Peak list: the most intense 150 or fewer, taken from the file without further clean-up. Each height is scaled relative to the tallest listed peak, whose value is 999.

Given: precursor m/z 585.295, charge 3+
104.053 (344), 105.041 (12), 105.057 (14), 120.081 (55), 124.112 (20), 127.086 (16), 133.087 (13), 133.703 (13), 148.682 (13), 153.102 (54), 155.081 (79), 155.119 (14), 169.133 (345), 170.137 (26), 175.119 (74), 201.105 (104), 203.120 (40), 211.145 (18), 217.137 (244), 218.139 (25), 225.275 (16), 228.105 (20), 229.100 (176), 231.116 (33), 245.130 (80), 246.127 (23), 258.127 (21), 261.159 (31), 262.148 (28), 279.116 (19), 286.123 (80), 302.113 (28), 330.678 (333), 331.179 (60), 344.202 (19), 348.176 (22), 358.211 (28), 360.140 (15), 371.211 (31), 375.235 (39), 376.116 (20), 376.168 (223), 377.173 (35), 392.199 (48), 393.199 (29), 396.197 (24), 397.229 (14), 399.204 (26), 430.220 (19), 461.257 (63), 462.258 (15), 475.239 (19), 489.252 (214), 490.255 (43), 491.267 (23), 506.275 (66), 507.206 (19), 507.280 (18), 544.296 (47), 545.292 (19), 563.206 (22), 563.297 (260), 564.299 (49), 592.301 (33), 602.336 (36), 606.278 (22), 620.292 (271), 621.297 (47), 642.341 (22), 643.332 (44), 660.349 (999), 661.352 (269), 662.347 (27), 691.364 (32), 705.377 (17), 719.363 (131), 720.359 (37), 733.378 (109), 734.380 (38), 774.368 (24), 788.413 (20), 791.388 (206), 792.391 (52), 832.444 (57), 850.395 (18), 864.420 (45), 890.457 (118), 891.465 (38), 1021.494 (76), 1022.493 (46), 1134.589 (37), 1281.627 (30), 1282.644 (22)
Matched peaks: 175.119 y1, 262.148 y2, 375.235 y3, 506.275 y4, 563.297 y5, 660.349 y6, 330.678 y6++, 791.388 y7, 396.197 y7++, 890.457 y8, 1021.494 y9, 1134.589 y10, 245.130 b2, 620.292 b5, 733.378 b6, 864.420 b7, 358.211 y3-NH3, 489.252 y4-NH3, 545.292 y5-H2O, 642.341 y6-H2O, 774.368 y7-NH3, 217.137 a2, 592.301 a5, 705.377 a6, 127.086 internal-PG-CO, 155.081 internal-PG, 201.105 internal-MP-CO, 203.120 internal-MV-CO, 229.100 internal-MP, 231.116 internal-MV, 261.159 internal-FL, 279.116 internal-MF, 286.123 internal-MPG, 344.202 internal-LMV, 360.140 internal-MPM, 376.168 internal-PMF, 392.199 internal-MFL, 399.204 internal-PGMI, 475.239 internal-LMVM, 491.267 internal-FLMV, 507.206 internal-MPMF, 719.363 internal-PMFLMV, 104.053 imm M, 120.081 imm F, 105.057 imm M M+1, 218.139 a2 M+1, 331.179 y6++ M+1, 377.173 internal-PMF M+1, 490.255 y4-NH3 M+1, 507.280 y4 M+1, 564.299 y5 M+1, 621.297 b5 M+1, 661.352 y6 M+1, 734.380 b6 M+1, 792.391 y7 M+1, 891.465 y8 M+1, 1022.493 y9 M+1
Assignment: LMPMFLMVMPGMISR - 99%
Formula: C78H132N18O17S5
Theoretical neutral mass: 1752.8621 Da
Matched intensity: 82%
Backbone bonds with an ion: 11 of 14
Source protein: Sodium/glucose cotransporter 2 (Slc5a2, Q923I7)
Position in protein: 320-334
Precursor neutral mass: 1752.863 Da
Residues the ladder does not order: L1-M2, P3-F5

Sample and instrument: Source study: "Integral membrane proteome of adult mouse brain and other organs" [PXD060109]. Taxonomy: Mus musculus. Experimental condition: genotype: wild type; material: kidney; extract: integral membrane fraction (carbonate-extracted); time: adult. The sample was digested using trypsin.